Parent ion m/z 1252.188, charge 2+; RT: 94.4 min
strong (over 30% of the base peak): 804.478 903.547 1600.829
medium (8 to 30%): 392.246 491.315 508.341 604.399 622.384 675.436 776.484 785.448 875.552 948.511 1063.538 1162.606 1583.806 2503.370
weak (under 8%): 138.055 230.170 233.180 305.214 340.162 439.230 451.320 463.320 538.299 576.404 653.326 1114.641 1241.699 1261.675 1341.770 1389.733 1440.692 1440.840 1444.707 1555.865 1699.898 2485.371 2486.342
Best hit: (+304.21)-SVLAEVPNQVVDYYNGK(+304.21)
Certainty: 99%
PTMs: a TMTpro tag on the N-terminus and a TMTpro tag on K17 | Molecular formula: C101[13C]14H181N23[15N]4O34 | Explained intensity: 94% | Cleavages seen: 15 of 16 | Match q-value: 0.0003 | Protein: Copine 4 (Cpne4, A0ABK0LVU1) | Organism: Rattus norvegicus | Stretches of unproven order: P7-N8
Interpreted peaks: 305.21 (cleaved tag), 340.16 (PNQ internal), 392.25 (b1), 439.23 (VPNQ internal), 451.32 (y1), 463.32 (a2), 491.32 (b2), 508.34 (y2), 538.30 (PNQVV internal), 576.40 (a3), 604.40 (b3), 622.38 (y3), 653.33 (PNQVVD internal), 675.44 (b4), 776.48 (a5), 785.45 (y4), 804.48 (b5), 875.55 (a6), 903.55 (b6), 948.51 (y5), 1063.54 (y6), 1114.64 (b8), 1162.61 (y7), 1261.68 (y8), 1341.77 (b10), 1389.73 (y9), 1440.84 (b11), 1555.87 (b12), 1583.81 (y11-NH3), 1600.83 (y11), 1699.90 (y12), 2503.37 (parent)

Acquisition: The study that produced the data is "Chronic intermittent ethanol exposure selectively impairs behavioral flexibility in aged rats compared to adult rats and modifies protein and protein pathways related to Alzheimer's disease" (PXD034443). Material from Rattus norvegicus was analysed. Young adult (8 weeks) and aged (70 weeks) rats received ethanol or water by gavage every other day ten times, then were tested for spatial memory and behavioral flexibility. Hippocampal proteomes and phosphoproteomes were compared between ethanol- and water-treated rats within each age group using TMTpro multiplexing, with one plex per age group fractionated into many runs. The sample: material: hippocampus; time: young adult (8 weeks old at start); tmt mix: ethanol gavage and water gavage rats; fraction: 4. Proteolysis was carried out with trypsin. Mass spectrometer used: Q Exactive HF.